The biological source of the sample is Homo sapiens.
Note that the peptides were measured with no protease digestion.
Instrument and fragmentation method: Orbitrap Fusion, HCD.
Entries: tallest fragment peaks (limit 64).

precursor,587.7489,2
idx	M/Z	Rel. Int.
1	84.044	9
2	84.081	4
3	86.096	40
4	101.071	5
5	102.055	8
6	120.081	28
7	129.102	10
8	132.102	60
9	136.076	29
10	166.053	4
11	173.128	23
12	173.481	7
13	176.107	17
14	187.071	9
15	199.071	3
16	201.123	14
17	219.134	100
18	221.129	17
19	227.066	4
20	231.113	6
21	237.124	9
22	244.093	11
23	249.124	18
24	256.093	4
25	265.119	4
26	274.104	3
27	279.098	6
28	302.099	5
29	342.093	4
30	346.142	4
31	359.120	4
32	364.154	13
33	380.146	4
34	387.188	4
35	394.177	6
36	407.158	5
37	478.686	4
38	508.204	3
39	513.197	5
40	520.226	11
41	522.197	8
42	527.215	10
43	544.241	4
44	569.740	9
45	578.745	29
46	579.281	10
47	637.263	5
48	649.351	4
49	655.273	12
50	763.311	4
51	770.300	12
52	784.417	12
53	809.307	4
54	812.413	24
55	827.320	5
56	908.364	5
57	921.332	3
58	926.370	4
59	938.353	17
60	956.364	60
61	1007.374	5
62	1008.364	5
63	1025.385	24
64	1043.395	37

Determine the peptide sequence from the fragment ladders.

The 2+ precursor ion, m/z 587.7489, has neutral mass 1173.483 Da.

Starting from water plus a proton (19.018), the y series reads from the C-terminus:
y1 132.102: +113.084 = L/I
y2 219.134: +87.032 = S
y? 520.226: +301.092 = maybe D + W; order not shown
y? 763.311: +243.085 = maybe D + Q, or E + N, or G + W; order not shown
y? 926.370: +163.059 = Y
From the end of the y ladder to the whole peptide (MH+): 248.12 = maybe F + T; order not shown

b ladder as read from the N-terminus, with a proton (1.007) as the base:
b2 249.124: +248.117 = maybe F + T; order not shown
b4 527.215: +278.091 = maybe D + Y, or F + M, or M + M(+15.99); order not shown
b5 655.273: +128.058 = Q
b6 770.300: +115.027 = D
b7 827.320: +57.020 = G
b8 956.364: +129.044 = E
b9 1043.395: +87.031 = S
From the last b ion up to MH+ less water: 113.08 = L/I

b 527.215 plus y 763.311 differs from the neutral mass plus two protons by 115.03 = D

Reading, N- to C-terminus: <gap 248.117>YDQDGESL (unresolved stretches are given as masses). Any L could be I.

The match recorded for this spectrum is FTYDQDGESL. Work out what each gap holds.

FT weighs 248.116, for the gap of 248.117.
Total: 1173.483 Da calculated, 1173.483 Da from the precursor.

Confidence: firm
What each peak is: 219.134 = y2, 956.364 = b8, 132.102 = y1, 86.096 = L/I immonium, 1043.395 = b9, 578.745 = p-H2O++, 136.076 = Y immonium, 120.081 = F immonium, 1025.385 = b9-H2O, 249.124 = b2, 221.129 = a2, 938.353 = b8-H2O, 201.123 = y2-H2O, 770.300 = b6, 655.273 = b5, 244.093 = internal-DQ, 520.226 = y5, 527.215 = b4, 187.071 = internal-GE, 237.124 = internal-TY-CO, 84.044 = E-H2O immonium, 102.055 = E immonium, 231.113 = b2-H2O, 279.098 = internal-YD, 394.177 = b3-H2O, 302.099 = internal-DGE, 827.320 = b7, 908.364 = y8-H2O, 407.158 = internal-YDQ, 637.263 = b5-H2O, 101.071 = Q immonium, 256.093 = internal-GES-H2O, 380.146 = internal-TYD, 265.119 = internal-TY, 763.311 = y7, 809.307 = b7-H2O, 359.120 = internal-DQD, 926.370 = y8, 387.188 = y4-H2O, 274.104 = internal-GES, 508.204 = internal-TYDQ